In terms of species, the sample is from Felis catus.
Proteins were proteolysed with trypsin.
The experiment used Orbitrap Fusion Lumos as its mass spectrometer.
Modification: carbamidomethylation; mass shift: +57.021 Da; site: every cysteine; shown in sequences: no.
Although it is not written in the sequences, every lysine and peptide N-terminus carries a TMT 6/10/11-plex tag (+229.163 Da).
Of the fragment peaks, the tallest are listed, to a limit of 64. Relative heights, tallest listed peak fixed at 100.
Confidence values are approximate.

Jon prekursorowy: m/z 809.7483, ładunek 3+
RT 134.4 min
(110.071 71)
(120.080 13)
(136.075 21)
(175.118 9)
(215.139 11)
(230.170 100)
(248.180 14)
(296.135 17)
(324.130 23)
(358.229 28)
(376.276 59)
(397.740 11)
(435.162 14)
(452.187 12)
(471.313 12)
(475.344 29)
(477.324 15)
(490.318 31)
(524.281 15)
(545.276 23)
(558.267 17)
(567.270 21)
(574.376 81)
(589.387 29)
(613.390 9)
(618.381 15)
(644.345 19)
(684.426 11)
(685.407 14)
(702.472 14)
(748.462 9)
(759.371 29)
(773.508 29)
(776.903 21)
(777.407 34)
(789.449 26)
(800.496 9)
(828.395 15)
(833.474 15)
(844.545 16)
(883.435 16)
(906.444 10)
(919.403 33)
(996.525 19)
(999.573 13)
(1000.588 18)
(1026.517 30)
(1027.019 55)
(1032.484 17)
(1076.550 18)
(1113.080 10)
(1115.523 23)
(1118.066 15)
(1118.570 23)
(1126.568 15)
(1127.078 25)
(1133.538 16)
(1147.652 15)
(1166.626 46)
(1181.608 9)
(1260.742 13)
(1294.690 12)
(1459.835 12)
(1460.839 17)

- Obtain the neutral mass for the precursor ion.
  2426.223 Da; that is (m/z − 1.00728) times 3.

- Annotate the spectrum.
  376.276 -> y1 | 477.324 -> y2 | 574.376 -> y3 | 833.474 -> y5 | 1181.608 -> y8 | 1294.690 -> y9 | 545.276 -> b3 | 644.345 -> b4 | 759.371 -> b5 | 919.403 -> b6 | 1032.484 -> b7 | 1133.538 -> b8 | 684.426 -> y4-H2O | 685.407 -> y4-NH3 | 883.435 -> y13-H2O 2+ | 1115.523 -> b8-H2O | 136.075 -> immonium Y | 230.170 -> whole tag

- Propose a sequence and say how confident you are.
  #1 EADVDCLTLGQYMQPTK, 0.99

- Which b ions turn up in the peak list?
  b3, b4, b5, b6, b7 and b8.

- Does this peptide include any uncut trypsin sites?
  No, none.

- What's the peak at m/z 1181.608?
  Peak at m/z 1181.608, assigned y8: the last 8 residues (GQYMQPTK), charge 1+.

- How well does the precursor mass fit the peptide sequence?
  By calculation the m/z is 809.7482, which means an error of +0.1 ppm.